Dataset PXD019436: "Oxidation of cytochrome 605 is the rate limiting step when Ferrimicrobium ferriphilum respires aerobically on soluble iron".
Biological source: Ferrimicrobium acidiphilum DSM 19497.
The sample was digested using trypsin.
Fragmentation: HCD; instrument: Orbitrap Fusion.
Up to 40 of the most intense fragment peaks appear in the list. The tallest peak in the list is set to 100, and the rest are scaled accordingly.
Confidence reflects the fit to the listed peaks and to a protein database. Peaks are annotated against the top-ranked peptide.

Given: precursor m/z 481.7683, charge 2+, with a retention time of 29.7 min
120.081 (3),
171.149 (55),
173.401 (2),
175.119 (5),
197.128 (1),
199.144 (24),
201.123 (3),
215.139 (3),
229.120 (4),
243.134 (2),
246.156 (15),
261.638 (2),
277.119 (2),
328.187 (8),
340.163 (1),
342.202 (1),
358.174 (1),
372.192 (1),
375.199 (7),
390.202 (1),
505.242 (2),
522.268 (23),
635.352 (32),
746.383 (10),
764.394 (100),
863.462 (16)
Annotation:
y6: 764.394
a2: 171.149
y5: 635.352
b2: 199.144
y4: 522.268
y7: 863.462
y2: 246.156
y6-H2O: 746.383
b3: 328.187
y3: 375.199
y1: 175.119
int. VE: 229.120
Imm-F: 120.081
int. EL-CO: 215.139
int. VE-CO: 201.123
y4-NH3: 505.242
int. FE: 277.119
y4^2: 261.638
int. EL: 243.134
int. ELF: 390.202
int. ELF-H2O: 372.192
int. VEL: 342.202
y3-NH3: 358.174
Interpretation: VVELFEAR (99%)
Modified residues: none; Theoretical neutral mass: 961.5233 Da; Explained intensity: 99%; Backbone bonds with an ion: 7 of 7; From protein: DNA-directed RNA polymerase subunit beta' (rpoC, A0A0D8FX28); Position in protein: 1025-1032; Protein's organism: Ferrimicrobium acidiphilum; Precursor neutral mass: 961.522 Da; Order not fixed by the main ion series: none